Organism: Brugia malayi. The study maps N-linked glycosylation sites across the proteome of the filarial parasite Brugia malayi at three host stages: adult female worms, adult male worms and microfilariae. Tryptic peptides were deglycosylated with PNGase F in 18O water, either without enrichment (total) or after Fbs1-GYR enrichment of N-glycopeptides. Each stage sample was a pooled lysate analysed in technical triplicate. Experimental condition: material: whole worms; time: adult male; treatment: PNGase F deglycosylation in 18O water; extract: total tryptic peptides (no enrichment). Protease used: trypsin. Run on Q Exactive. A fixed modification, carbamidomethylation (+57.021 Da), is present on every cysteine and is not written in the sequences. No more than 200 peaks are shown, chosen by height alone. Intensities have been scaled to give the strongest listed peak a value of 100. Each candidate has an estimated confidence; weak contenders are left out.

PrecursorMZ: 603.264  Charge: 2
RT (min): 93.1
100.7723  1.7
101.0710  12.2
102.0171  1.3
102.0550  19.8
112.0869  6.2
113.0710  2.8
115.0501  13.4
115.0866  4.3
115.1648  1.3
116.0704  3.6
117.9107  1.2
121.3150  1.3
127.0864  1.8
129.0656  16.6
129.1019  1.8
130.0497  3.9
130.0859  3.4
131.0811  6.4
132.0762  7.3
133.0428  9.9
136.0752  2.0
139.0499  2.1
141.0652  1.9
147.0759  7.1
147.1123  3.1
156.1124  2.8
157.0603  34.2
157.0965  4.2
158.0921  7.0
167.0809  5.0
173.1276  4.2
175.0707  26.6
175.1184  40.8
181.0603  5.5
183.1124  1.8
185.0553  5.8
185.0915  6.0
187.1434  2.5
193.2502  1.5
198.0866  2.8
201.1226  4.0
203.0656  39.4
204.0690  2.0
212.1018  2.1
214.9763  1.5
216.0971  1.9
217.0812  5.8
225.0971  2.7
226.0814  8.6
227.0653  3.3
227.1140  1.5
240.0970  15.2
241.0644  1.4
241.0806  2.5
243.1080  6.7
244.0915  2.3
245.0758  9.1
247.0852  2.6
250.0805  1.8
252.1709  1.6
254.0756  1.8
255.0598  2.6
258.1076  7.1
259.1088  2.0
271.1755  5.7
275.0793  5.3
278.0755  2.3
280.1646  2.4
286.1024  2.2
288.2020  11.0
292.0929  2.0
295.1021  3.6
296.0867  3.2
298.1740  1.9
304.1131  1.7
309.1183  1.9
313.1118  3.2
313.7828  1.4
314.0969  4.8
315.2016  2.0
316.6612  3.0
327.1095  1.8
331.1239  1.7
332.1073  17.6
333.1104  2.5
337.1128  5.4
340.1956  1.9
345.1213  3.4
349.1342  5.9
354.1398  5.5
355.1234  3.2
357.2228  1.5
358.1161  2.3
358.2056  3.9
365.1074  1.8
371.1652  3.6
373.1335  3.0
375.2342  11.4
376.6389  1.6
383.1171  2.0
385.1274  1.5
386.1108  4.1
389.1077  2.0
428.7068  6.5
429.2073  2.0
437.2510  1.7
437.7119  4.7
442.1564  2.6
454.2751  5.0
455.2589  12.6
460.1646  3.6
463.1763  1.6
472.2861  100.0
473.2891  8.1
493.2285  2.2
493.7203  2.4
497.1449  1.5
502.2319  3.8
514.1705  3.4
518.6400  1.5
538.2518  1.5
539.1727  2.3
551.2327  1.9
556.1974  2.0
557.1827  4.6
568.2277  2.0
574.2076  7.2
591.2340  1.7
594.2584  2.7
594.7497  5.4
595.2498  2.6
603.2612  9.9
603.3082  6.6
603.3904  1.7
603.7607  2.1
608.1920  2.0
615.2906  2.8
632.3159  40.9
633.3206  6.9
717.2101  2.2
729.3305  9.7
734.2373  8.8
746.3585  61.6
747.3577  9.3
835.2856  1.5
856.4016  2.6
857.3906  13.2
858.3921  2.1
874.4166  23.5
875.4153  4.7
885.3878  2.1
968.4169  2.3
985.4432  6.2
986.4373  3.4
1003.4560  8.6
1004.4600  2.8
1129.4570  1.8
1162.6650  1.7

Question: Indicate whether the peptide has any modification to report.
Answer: None.

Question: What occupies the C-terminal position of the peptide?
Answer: R (arginine).

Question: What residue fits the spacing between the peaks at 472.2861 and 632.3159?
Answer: Taking the difference yields 160.0298, in agreement with cysteine (C) with carbamidomethylation, residue mass 160.0306.

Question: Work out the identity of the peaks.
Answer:
101.07  immonium Q
102.06  immonium E
112.09  immonium R-17
133.04  immonium C(cam)
157.10  internal-PS-28
158.09  y(1)-17
167.08  internal-PS-18
173.13  internal-SL-28
175.07  a(2)
175.12  y(1)
183.11  internal-SL-18
185.06  b(2)-18
185.09  internal-PS
201.12  internal-SL
203.07  b(2)
204.07  b(2) iso1
217.08  internal-DE-28
227.07  internal-DE-18
240.10  internal-EQ-18
243.11  internal-QN
245.08  internal-DE
247.09  internal-NC-28
258.11  internal-EQ
259.11  internal-EQ iso1
271.18  y(2)-17
275.08  internal-NC
280.16  internal-PSL-18
288.20  y(2)
298.17  internal-PSL
304.11  a(3)
314.10  b(3)-18
316.66  y(5)^2
327.11  internal-CPS-18
332.11  b(3)
333.11  b(3) iso1
345.12  internal-CPS
355.12  internal-DEQ-18
357.22  y(3)-18
358.21  y(3)-17
373.13  internal-DEQ
375.23  y(3)
428.71  y(7)-18^2
429.21  y(7)-18^2 iso1
437.71  y(7)^2
442.16  b(4)-18
454.28  y(4)-18
455.26  y(4)-17
460.16  b(4)
472.29  y(4)
473.29  y(4) iso1
493.23  y(8)-18^2
493.72  y(8)-17^2
502.23  y(8)^2
551.23  y(9)-17^2
556.20  b(5)-18
557.18  b(5)-17
574.21  b(5)
594.26  p-18^2
594.75  p-17^2
595.25  p-17^2 iso1
603.26  p^2
603.76  p^2 iso1
615.29  y(5)-17
632.32  y(5)
633.32  y(5) iso1
717.21  b(6)-17
729.33  y(6)-17
734.24  b(6)
746.36  y(6)
747.36  y(6) iso1
856.40  y(7)-18
857.39  y(7)-17
858.39  y(7)-17 iso1
874.42  y(7)
875.42  y(7) iso1
985.44  y(8)-18
1003.46  y(8)
1004.46  y(8) iso1

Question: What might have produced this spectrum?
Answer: SDEQNCPSLR, 99%

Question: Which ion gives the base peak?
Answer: The peak at m/z 472.2861 is y(4): the last 4 residues (PSLR), charge 1+.

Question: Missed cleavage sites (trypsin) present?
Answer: Missed cleavages: none.